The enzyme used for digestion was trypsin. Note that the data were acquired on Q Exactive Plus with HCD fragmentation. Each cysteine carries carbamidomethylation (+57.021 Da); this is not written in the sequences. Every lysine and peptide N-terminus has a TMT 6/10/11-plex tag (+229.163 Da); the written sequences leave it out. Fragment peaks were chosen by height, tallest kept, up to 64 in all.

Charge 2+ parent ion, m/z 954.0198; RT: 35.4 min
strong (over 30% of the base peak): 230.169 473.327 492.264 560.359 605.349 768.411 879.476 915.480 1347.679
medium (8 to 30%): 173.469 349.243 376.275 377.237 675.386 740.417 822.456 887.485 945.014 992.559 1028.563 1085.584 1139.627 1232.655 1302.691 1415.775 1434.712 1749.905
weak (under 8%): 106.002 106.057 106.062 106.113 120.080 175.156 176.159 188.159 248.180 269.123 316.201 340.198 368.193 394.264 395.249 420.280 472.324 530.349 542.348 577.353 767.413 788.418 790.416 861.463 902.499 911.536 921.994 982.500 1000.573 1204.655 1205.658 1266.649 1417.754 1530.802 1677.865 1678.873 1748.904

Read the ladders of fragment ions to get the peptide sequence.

The 2+ precursor at m/z 954.0198 corresponds to a neutral mass of 1906.025 Da.

y fragments, read from the C-terminus, starting with one water and one proton (19.018):
y1 376.275: +357.257 = K(+229.16)
y2 473.327: +97.052 = P
y3 560.359: +87.032 = S
y4 675.386: +115.027 = D
y5 822.456: +147.070 = F
y6 879.476: +57.020 = G
y7 992.559: +113.083 = L/I
y8 1139.627: +147.068 = F
y9 1302.691: +163.064 = Y
y10 1415.775: +113.084 = L/I
y11 1530.802: +115.027 = D
Final y -> MH+: 376.23 = F with the terminal +229.16

Here is the b series, read from the N-terminus and starting from a proton (1.007):
b1 377.237: +376.230 = F with the terminal +229.16
b2 492.264: +115.027 = D
b3 605.349: +113.085 = L/I
b4 768.411: +163.062 = Y
b5 915.480: +147.069 = F
b6 1028.563: +113.083 = L/I
b7 1085.584: +57.021 = G
b8 1232.655: +147.071 = F
b9 1347.679: +115.024 = D
b10 1434.712: +87.033 = S
Whole peptide (MH+, less water) minus the last b ion: 454.31 = a gap that could be K(+229.16) + P

Peptide matched to the spectrum: FDLYFLGFDSPK, computed mass 1906.028 Da. Note that the steps do not separate L from I.

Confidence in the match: almost certain, 99%
Labelled peaks: 376.275: y1, 473.327: y2, 560.359: y3, 675.386: y4, 822.456: y5, 879.476: y6, 992.559: y7, 1139.627: y8, 1302.691: y9, 1415.775: y10, 1530.802: y11, 377.237: b1, 492.264: b2, 605.349: b3, 768.411: b4, 915.480: b5, 1028.563: b6, 1085.584: b7, 1232.655: b8, 1347.679: b9, 1434.712: b10, 542.348: y3-H2O, 861.463: y6-H2O, 349.243: a1, 577.353: a3, 740.417: a4, 887.485: a5, 1000.573: a6, 1204.655: a8, 945.014: precursor-H2O(2+), 120.080: F immonium, 230.169: intact tag, 1205.658: a8 M+1